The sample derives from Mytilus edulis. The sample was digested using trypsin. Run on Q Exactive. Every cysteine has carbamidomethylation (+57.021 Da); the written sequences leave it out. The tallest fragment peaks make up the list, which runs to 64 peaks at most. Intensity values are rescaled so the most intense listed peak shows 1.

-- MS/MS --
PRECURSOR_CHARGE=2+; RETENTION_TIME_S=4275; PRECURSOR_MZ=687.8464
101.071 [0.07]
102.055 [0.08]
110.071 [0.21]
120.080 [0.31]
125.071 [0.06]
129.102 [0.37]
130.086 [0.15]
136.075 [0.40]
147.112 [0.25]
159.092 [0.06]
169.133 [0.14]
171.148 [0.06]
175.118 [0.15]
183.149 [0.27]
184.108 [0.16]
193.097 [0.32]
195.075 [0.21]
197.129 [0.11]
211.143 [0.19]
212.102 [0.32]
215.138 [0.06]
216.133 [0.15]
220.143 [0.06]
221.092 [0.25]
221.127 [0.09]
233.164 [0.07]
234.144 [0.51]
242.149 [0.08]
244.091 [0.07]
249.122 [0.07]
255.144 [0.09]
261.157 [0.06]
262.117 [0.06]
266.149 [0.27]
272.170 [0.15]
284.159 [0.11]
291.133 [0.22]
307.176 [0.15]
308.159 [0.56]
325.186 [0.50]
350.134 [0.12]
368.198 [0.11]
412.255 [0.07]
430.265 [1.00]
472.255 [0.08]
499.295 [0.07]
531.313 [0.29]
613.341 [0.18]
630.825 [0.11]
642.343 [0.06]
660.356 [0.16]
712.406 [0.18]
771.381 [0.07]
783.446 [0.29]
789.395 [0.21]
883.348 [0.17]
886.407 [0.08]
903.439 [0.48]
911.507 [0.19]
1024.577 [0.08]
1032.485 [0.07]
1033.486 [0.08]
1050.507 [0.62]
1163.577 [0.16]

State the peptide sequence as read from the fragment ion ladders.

For precursor m/z 687.8464 and charge 2+: neutral mass 1373.678 Da.

y ladder from the C-terminus, baseline water + proton = 19.018:
y1 147.112: +128.094 = K
y2 234.144: +87.032 = S
y4 430.265: +196.121 = possibly P + V (order not shown)
y5 531.313: +101.048 = T
y6 660.356: +129.043 = E
y7 789.395: +129.039 = E
y8 903.439: +114.044 = N
y9 1050.507: +147.068 = F
MH+ - last y ion: 324.18 = an unread stretch

For the b series, read from the N-terminus and start from a proton (1.007):
b2 212.102: +211.095 = possibly N + P (order not shown)
b3 325.186: +113.084 = L/I
b4 472.255: +147.069 = F

Together the steps give [gap 211.095]LFNEET[gap 196.121]SK, with each open stretch written as its mass. L = Leu or Ile.

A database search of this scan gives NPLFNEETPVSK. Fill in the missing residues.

NP accounts for the 211.095 gap (calc. 211.096).
PV accounts for the 196.121 gap (calc. 196.121).
Peptide mass: 1373.683 Da (calculated).

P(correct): 0.99
Fragment annotation: imm. E (102.055); imm. F (120.080); y1-H2O (129.102); y1-NH3 (130.086); y1 (147.112); internal PV-CO (169.133); internal PL-CO (183.149); a2 (184.108); b2-NH3 (195.075); internal PV (197.129); internal PL (211.143); b2 (212.102); y2-H2O (216.133); internal LF-CO (233.164); y2 (234.144); internal NE (244.091); internal LF (261.157); internal FN (262.117); internal PVS-H2O (266.149); internal PVS (284.159); b3-H2O (307.176); b3-NH3 (308.159); b3 (325.186); y4-H2O (412.255); y4 (430.265); b4 (472.255); y5 (531.313); y11++ (630.825); y6-H2O (642.343); y6 (660.356); y7-H2O (771.381); y7 (789.395); y8-NH3 (886.407); y8 (903.439); y9-NH3 (1033.486); y9 (1050.507)